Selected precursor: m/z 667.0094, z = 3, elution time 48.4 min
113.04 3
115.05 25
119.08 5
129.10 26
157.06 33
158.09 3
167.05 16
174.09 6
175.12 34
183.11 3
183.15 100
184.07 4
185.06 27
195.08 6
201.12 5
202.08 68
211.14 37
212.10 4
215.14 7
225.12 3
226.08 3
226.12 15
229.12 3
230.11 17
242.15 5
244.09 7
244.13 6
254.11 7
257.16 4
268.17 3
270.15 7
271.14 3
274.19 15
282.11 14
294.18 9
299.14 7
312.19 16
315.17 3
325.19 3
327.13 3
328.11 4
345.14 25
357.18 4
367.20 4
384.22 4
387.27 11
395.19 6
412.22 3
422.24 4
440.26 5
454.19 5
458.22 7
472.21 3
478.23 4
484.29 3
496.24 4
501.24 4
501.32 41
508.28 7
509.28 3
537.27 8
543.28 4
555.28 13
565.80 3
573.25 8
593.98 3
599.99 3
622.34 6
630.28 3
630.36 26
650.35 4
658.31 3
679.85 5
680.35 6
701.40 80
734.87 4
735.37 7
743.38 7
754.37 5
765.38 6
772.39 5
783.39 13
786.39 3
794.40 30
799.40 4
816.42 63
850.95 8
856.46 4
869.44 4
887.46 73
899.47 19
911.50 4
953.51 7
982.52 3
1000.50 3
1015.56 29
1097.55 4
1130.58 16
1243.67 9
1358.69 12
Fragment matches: 183.15 [internal PL-CO]; 701.40 [y6]; 887.46 [y8]; 202.08 [b2]; 816.42 [y7]; 501.32 [y4]; 211.14 [internal PL]; 175.12 [y1]; 794.40 [y14²⁺]; 1015.56 [y9]; 185.06 [b2-NH3]; 630.36 [y5]; 345.14 [internal TQD]; 899.47 [y16²⁺]; 230.11 [internal TQ]; 1130.58 [y10]; 312.19 [internal PLT]; 274.19 [y2]; 282.11 [b3-NH3]; 555.28 [internal PLTQD]; 1358.69 [y12]; 387.27 [y3]; 294.18 [internal PLT-H2O]; 1243.67 [y11]; 850.95 [y15²⁺]; 299.14 [b3]; 735.37 [y13-NH3²⁺]; 458.22 [internal LTQD]; 215.14 [internal LT]; 244.09 [internal QD]; 508.28 [y9²⁺]; 395.19 [b4-NH3]; 244.13 [internal DK]; 174.09 [a2]; 622.34 [y11²⁺]; 680.35 [y12²⁺ iso1]; 201.12 [internal DL-CO]; 679.85 [y12²⁺]; 384.22 [a4]; 869.44 [b8]; 799.40 [y7-NH3]; 184.07 [b2-H2O]; 496.24 [b5-NH3]; 257.16 [y2-NH3]; 357.18 [internal QDL]; 734.87 [y13-H2O²⁺]; 212.10 [internal NP]; 472.21 [internal QDLD]; 229.12 [internal DL]; 599.99 [y16³⁺]; 327.13 [internal TQD-H2O]; 315.17 [internal DKA]; 158.09 [y1-NH3]; 565.80 [y10²⁺]; 271.14 [a3]; 412.22 [b4]; 325.19 [internal NPL]; 484.29 [y4-NH3]
Candidates:
* SNPLTQDLDKADAENIVR [firm]
Mods: none
Molecular formula: C83H139N25O32
Calculated mass: 1998.0018 Da
Error: +2.3 ppm
Explained intensity: 77%
Species: Homo sapiens
Stretches of unproven order: S1-N2, T5-Q6

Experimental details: The sample derives from Homo sapiens. Proteolytic enzyme: trypsin. For these spectra the fragmentation method was HCD.